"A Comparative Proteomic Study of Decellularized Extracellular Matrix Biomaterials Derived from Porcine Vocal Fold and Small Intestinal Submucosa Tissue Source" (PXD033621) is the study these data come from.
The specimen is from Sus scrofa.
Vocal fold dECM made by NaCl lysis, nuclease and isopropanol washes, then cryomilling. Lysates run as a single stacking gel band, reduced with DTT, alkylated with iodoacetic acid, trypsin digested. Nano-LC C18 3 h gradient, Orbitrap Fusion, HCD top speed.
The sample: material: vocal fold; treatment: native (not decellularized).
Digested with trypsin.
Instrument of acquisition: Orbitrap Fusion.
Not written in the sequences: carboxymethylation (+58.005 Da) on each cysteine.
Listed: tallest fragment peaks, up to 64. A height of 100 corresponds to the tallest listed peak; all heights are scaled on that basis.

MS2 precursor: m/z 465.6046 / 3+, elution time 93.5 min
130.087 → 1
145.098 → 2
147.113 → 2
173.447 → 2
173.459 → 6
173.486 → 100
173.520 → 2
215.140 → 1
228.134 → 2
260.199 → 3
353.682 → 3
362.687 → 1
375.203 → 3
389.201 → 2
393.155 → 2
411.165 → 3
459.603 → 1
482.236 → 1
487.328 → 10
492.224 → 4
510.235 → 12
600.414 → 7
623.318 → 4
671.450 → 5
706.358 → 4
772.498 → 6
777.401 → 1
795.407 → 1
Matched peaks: 510.235 (b5); 487.328 (y5); 600.414 (y6); 772.498 (y8); 671.450 (y7); 623.318 (b6); 492.224 (b5-H2O); 706.358 (b7-H2O); 353.682 (b7-H2O(2+)); 411.165 (b4); 260.199 (y2); 147.113 (y1); 389.201 (b8-H2O(2+)); 393.155 (b4-H2O); 228.134 (int. LGG); 459.603 (parent-H2O(3+)); 362.687 (b7(2+)); 795.407 (b8); 482.236 (a5); 130.087 (y1-NH3); 777.401 (b8-H2O)
Proposed sequence: HGN[+0.9840]TVLTALGGILK
Assignment confidence: high, 95%
Formula: C62H107N17O19
Theoretical neutral mass: 1393.7929 Da
Explained intensity: 40%
Bond coverage: 8 of 13
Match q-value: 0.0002
Precursor neutral mass: 1393.792 Da
Order taken from the database: H1-T4, G10-I12